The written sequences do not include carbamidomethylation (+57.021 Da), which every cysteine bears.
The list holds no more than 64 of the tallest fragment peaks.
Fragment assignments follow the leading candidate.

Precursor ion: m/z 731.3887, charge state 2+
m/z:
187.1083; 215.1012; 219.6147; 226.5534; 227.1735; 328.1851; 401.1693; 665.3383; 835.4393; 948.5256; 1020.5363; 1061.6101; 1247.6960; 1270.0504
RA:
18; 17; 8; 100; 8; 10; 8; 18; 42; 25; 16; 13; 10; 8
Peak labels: a2 (187.1083); b2 (215.1012); int(LL) (227.1735); b4 (401.1693); y6 (665.3383); y8 (835.4393); y9 (948.5256); y10 (1061.6101); y12 (1247.6960)
Proposed peptide: DVGELLGLGNYGVR - probable, 90%
Molecular formula: C64H104N18O21
Calculated monoisotopic mass: 1460.7623 Da
Mass error: +0.3 ppm
Cleavages seen: 5 of 13
From protein: 4-hydroxy-tetrahydrodipicolinate reductase (SAMN02745226_00313, A0A1M7RXJ2)
Position in protein: 41-54
Species: Fervidobacterium gondwanense

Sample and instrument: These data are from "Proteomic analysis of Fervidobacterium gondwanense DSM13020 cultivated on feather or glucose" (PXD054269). The sample analysed here came from Fervidobacterium gondwanense DSM 13020. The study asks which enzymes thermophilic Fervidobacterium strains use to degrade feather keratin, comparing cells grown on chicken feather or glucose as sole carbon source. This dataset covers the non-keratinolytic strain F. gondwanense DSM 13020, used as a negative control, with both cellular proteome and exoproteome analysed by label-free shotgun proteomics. Experimental condition: strain: DSM 13020; genome: CP126501. Proteolytic enzyme: trypsin. MS used: Orbitrap Exploris 480.